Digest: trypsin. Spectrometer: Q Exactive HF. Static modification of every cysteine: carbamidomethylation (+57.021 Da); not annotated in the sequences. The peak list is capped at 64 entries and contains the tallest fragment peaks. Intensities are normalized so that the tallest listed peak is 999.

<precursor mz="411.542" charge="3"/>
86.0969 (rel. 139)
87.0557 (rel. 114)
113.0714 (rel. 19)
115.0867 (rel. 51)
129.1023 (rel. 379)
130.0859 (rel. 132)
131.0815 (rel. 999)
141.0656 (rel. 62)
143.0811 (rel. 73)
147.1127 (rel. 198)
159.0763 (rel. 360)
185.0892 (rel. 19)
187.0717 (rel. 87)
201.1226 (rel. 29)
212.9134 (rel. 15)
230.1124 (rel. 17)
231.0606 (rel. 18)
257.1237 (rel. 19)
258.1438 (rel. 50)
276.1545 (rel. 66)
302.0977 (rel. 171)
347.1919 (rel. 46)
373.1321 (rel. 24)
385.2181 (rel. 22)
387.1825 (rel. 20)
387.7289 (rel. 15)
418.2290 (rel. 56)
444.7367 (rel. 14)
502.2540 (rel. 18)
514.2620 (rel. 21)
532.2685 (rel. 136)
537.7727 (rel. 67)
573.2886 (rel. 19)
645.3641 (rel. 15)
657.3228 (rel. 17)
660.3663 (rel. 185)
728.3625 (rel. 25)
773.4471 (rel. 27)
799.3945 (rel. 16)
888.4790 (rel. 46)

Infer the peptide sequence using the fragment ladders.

The precursor is at m/z 411.542, its charge is 3+, and its neutral mass is 1231.604 Da.

y ions: C-terminus first, starting mass water plus a proton (19.018):
y1 147.1127: +128.0949 = K
y2 276.1545: +129.0418 = E
y3 347.1919: +71.0374 = A
y4 418.2290: +71.0371 = A
y5 532.2685: +114.0395 = N
y6 660.3663: +128.0978 = K
y7 773.4471: +113.0808 = L/I
y8 888.4790: +115.0319 = D
Step from the final y ion to the whole peptide (MH+): 344.13 = a stretch of undetermined residues

Start at 1.007 (a proton) and follow the b series from the N-terminus:
b2 159.0763: +158.0690 = possibly A + S, or G + T
b3 230.1124: +71.0361 = A

Between the cleavages of b 230.1124 and y 888.4790, by the precursor mass: 115.03 = D

That gives [158.0690 Da]ADDLKNAAEK; these steps do not settle the rest. Leu and Ile weigh the same, so both are written L.

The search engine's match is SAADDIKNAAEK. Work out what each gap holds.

- SA: calculated 158.069, observed 158.0690
Calculated mass 1231.604 Da; observed 1231.604 Da.

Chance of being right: 99%
Explained peaks:
86.0969	imm L/I
87.0557	imm N
115.0867	int. AA-CO
129.1023	y1-H2O
130.0859	y1-NH3
131.0815	a2
141.0656	b2-H2O
143.0811	int. AA
147.1127	y1
159.0763	b2
187.0717	int. AD
230.1124	b3
231.0606	int. DD
257.1237	int. NAA
258.1438	y2-H2O
276.1545	y2
302.0977	int. ADD
347.1919	y3
373.1321	int. AADD
385.2181	int. KNAA
418.2290	y4
444.7367	y8 2+
502.2540	y9 2+
514.2620	y5-H2O
532.2685	y5
537.7727	y10 2+
573.2886	y11 2+
660.3663	y6
773.4471	y7
888.4790	y8